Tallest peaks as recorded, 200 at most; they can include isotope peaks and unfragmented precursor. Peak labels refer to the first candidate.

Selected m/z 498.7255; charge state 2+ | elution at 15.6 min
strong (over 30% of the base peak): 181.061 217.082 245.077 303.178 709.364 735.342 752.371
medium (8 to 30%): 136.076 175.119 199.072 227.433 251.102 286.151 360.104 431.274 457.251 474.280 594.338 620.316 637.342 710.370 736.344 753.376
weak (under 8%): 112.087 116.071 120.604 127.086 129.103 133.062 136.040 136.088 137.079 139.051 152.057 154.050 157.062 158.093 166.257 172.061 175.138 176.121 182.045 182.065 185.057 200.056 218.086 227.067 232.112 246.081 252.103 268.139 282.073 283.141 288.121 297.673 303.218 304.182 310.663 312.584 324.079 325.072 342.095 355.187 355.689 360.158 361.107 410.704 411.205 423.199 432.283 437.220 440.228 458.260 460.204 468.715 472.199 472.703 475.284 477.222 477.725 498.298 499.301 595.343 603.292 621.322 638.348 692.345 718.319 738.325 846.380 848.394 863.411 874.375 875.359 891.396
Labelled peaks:
* 175.119 = y1 +R
* 303.178 = y2 +Q
* 474.280 = y3 +K[Carbamyl]
* 637.342 = y4 +Y
* 752.371 = y5 +D
* 245.077 = b2 +DE
* 360.104 = b3 +D
* 158.093 = y1-NH3
* 286.151 = y2-NH3
* 457.251 = y3-NH3
* 620.316 = y4-NH3
* 310.663 = y4-NH3++
* 735.342 = y5-NH3
* 227.067 = b2-H2O
* 342.095 = b3-H2O
* 217.082 = a2
* 112.087 = R-NH3 immonium
* 136.076 = Y immonium
* 137.079 = Y immonium isotope
* 176.121 = y1 isotope
* 218.086 = a2 isotope
* 246.081 = b2 isotope
* 304.182 = y2 isotope
* 361.107 = b3 isotope
* 475.284 = y3 isotope
* 621.322 = y4-NH3 isotope
* 638.348 = y4 isotope
* 736.344 = y5-NH3 isotope
* 753.376 = y5 isotope
Putative peptide: DEDYK[Carbamyl]QR
Estimated confidence: 90%
Monoisotopic mass: 995.4308 Da; Matched intensity: 59%; Bond coverage: 5 of 6; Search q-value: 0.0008; Protein: Heterogeneous nuclear ribonucleoprotein U (HNRNPU, Q00839); Organism: Homo sapiens; Neutral mass: 995.436 Da

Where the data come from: The sample was taken from Homo sapiens. Conditions of this sample: strain: HEK293T; material: cells; genotype: nuclear polyG-EGFP overexpression; treatment: transfection with polyG-EGFP plasmid; time: 48 hours post transfection; extract: purified sarcosyl-insoluble inclusion fraction. The protein sample was treated with trypsin for digestion. Precursors were fragmented using HCD; instrument: timsTOF Pro.